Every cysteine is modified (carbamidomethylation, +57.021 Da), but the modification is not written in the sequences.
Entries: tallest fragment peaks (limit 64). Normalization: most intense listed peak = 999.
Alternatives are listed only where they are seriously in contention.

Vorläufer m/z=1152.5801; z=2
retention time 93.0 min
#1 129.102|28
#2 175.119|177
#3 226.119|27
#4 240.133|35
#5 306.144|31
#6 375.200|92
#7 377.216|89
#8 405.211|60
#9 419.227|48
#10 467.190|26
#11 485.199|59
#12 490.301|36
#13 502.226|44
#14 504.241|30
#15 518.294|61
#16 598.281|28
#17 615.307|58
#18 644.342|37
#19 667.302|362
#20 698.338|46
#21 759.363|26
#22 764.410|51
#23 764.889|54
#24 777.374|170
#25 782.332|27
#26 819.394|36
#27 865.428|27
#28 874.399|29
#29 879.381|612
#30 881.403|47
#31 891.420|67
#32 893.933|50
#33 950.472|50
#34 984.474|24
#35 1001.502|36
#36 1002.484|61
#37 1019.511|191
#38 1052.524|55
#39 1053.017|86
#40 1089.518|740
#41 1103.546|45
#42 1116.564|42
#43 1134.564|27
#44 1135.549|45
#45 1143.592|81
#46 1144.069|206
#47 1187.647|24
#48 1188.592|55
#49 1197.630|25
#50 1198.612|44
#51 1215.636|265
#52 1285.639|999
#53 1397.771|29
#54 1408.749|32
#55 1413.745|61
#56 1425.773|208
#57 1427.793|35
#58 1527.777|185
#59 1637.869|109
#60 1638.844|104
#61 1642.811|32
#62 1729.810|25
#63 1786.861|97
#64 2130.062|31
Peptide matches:
- VTGFLGSDNKPVPIPDYEAER - 0.99
Mods: none; Elemental formula: C103H158N26O34; Mass error: +1.0 ppm; Bond coverage: 16 of 20; Precursor neutral mass: 2303.146 Da; Order not shown by the fragments: V1-T2, G3-F4, P13-I14, A19-E20
Matched peaks:
  175.119 y1
  240.133 b3-H2O
  306.144 int TGF
  375.200 y3
  377.216 a4
  405.211 b4
  419.227 int TGFL
  490.301 a5
  504.241 y4
  518.294 b5
  644.342 b7-H2O
  667.302 y5
  759.363 b8-H2O
  777.374 b8
  782.332 y6
  865.428 y15^2
  874.399 b9-NH3
  879.381 y7
  891.420 b9
  893.933 y16^2
  950.472 y17^2
  1001.502 b10-H2O
  1002.484 b10-NH3
  1019.511 b10
  1052.524 y19^2
  1053.017 y19^2 13C
  1089.518 y9
  1116.564 b11
  1143.592 precursor-H2O^2
  1144.069 precursor-NH3^2
  1187.647 a12
  1188.592 y10
  1197.630 b12-H2O
  1198.612 b12-NH3
  1215.636 b12
  1285.639 y11
  1397.771 a14
  1408.749 b14-NH3
  1413.745 y12
  1425.773 b14
  1527.777 y13
  1637.869 b16
  1642.811 y14
  1729.810 y15
  1786.861 y16
  2130.062 b20

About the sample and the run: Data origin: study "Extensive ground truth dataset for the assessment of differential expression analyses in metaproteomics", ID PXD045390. Proteolytic enzyme: trypsin. Mass spectrometer Orbitrap Exploris 480, fragmentation HCD.